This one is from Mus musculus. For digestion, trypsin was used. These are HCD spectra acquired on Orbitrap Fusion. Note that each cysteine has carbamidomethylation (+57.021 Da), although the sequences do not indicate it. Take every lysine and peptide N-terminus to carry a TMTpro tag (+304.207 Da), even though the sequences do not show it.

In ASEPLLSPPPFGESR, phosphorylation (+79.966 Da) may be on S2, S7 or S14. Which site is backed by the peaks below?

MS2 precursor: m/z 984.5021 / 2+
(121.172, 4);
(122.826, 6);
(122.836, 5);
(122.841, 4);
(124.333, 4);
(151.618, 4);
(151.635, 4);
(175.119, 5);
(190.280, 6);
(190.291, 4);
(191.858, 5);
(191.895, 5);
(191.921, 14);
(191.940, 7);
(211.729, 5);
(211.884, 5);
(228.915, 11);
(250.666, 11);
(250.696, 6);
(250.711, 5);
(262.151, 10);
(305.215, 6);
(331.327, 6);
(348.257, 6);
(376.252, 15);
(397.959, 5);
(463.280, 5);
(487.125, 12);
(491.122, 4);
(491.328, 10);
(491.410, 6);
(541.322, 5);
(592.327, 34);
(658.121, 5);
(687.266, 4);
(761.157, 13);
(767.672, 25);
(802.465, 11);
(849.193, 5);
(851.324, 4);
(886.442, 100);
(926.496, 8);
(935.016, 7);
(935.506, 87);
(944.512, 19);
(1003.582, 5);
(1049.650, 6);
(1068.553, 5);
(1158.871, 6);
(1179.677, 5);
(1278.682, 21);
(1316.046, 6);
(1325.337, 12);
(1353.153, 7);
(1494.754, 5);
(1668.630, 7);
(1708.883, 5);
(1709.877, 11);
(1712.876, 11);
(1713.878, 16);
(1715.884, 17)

S7 fits b2 at 463.280, b3 at 592.327 and b5 at 802.465; the alternative, S2, fails to. Supporting ion data: y2 at 262.151 and y8 at 886.442. Fit: S7, not S14. So it is S7: ASEPLLS(ph)PPPFGESR.

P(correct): 0.99
Peak annotations:
  175.12 y1
  262.15 y2
  886.44 y8
  376.25 b1
  463.28 b2
  592.33 b3
  802.47 b5
  1068.55 y10-H3PO4
  1278.68 y12-H3PO4
  1494.75 y14-H3PO4
  348.26 a1
  935.51 prec-H3PO4++
  305.22 intact tag